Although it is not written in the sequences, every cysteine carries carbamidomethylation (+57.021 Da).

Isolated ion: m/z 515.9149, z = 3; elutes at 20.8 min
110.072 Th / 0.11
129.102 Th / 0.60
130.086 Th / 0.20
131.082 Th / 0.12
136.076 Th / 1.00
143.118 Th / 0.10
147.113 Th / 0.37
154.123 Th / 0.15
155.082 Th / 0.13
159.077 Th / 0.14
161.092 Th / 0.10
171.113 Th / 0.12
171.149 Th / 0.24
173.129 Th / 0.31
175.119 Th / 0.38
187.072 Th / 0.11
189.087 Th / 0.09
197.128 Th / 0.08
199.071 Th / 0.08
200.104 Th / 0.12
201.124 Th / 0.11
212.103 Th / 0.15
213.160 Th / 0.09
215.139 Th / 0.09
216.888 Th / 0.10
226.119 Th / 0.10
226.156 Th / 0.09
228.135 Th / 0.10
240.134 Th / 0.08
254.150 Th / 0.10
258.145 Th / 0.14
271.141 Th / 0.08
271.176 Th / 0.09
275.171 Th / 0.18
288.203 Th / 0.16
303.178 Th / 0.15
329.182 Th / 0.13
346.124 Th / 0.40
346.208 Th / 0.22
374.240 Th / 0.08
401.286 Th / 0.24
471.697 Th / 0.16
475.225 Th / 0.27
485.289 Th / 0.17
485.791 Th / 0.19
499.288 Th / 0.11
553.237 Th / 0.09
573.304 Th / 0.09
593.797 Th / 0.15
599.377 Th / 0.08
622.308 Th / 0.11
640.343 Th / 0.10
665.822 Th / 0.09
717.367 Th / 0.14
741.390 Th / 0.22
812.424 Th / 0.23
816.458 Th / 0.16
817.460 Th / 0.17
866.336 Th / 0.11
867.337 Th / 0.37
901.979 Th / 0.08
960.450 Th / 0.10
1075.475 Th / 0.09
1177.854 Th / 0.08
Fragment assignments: {"y1 +K": 147.11, "y2 +Q": 275.17, "y3 +V": 374.24, "y5 +EH": 640.34, "y6 +T": 741.39, "y7 +A": 812.42, "y10^2 +PNY": 593.80, "y11^2 +G": 622.31, "y12^2 +S": 665.82, "y1-H2O": 129.10, "y1-NH3": 130.09, "y2-NH3": 258.15, "b7-H2O": 553.24, "Imm-H": 110.07, "Imm-Y": 136.08}
Peptide matches:
#1 GGTSGPNYATEHVQK | very high
Monoisotopic mass: 1544.7219 Da | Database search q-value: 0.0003 | Organism: Phaffia rhodozyma | Precursor neutral mass: 1544.723 Da

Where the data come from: Source organism: Phaffia rhodozyma. Experimental condition: strain: CBS 6938; material: cells; time: 12 h culture; extract: K-ε-GG ubiquitin remnant peptide enrichment. Proteins were cut into peptides with trypsin. The instrument in this experiment was Q Exactive HF-X; ions were fragmented by HCD.